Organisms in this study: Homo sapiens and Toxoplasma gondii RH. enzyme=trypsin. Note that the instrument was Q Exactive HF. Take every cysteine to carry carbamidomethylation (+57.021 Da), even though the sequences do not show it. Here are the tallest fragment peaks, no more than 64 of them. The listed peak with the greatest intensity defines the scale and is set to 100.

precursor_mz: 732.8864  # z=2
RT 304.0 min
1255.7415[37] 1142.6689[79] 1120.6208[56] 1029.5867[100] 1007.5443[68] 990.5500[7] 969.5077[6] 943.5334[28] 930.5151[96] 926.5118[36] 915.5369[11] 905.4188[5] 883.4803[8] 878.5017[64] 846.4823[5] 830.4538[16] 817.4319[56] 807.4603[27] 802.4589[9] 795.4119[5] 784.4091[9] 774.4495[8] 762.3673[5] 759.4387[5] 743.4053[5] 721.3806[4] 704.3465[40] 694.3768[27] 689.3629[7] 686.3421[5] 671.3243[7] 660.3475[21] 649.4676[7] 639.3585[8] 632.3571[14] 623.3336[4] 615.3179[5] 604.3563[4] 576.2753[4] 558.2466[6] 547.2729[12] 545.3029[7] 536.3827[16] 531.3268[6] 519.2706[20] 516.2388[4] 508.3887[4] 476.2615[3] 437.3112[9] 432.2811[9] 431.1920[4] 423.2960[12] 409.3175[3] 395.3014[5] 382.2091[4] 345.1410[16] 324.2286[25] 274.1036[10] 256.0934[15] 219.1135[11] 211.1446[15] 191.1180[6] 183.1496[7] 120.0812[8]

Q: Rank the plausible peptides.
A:
1) DTGALEALFDSVVK, probability 99%

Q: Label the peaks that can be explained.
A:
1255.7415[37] [n/a] 1142.6689[79] [n/a] 1120.6208[56] [y10] 1029.5867[100] [n/a] 1007.5443[68] [y9] 990.5500[7] [n/a] 969.5077[6] [n/a] 943.5334[28] [n/a] 930.5151[96] [n/a] 926.5118[36] [n/a] 915.5369[11] [n/a] 905.4188[5] [n/a] 883.4803[8] [n/a] 878.5017[64] [y8] 846.4823[5] [n/a] 830.4538[16] [n/a] 817.4319[56] [n/a] 807.4603[27] [y7] 802.4589[9] [n/a] 795.4119[5] [n/a] 784.4091[9] [n/a] 774.4495[8] [n/a] 762.3673[5] [n/a] 759.4387[5] [n/a] 743.4053[5] [n/a] 721.3806[4] [n/a] 704.3465[40] [n/a] 694.3768[27] [y6] 689.3629[7] [n/a] 686.3421[5] [n/a] 671.3243[7] [n/a] 660.3475[21] [n/a] 649.4676[7] [n/a] 639.3585[8] [n/a] 632.3571[14] [n/a] 623.3336[4] [n/a] 615.3179[5] [n/a] 604.3563[4] [n/a] 576.2753[4] [n/a] 558.2466[6] [n/a] 547.2729[12] [n/a] 545.3029[7] [n/a] 536.3827[16] [n/a] 531.3268[6] [n/a] 519.2706[20] [n/a] 516.2388[4] [n/a] 508.3887[4] [n/a] 476.2615[3] [n/a] 437.3112[9] [n/a] 432.2811[9] [y4] 431.1920[4] [n/a] 423.2960[12] [n/a] 409.3175[3] [n/a] 395.3014[5] [n/a] 382.2091[4] [n/a] 345.1410[16] [b4] 324.2286[25] [n/a] 274.1036[10] [b3] 256.0934[15] [b3-H2O] 219.1135[11] [n/a] 211.1446[15] [n/a] 191.1180[6] [n/a] 183.1496[7] [n/a] 120.0812[8] [imm. F]
Apparently also in the isolation window: IPLLVILGEEELK/2 at m/z 733.45, with 211.1446 [b2] | 324.2286 [b3] | 437.3112 [b4] | 536.3827 [b5] | 649.4676 [b6] | 704.3465 [y6] | 817.4319 [y7] | 930.5151 [y8] | 1029.5867 [y9] | 1142.6689 [y10]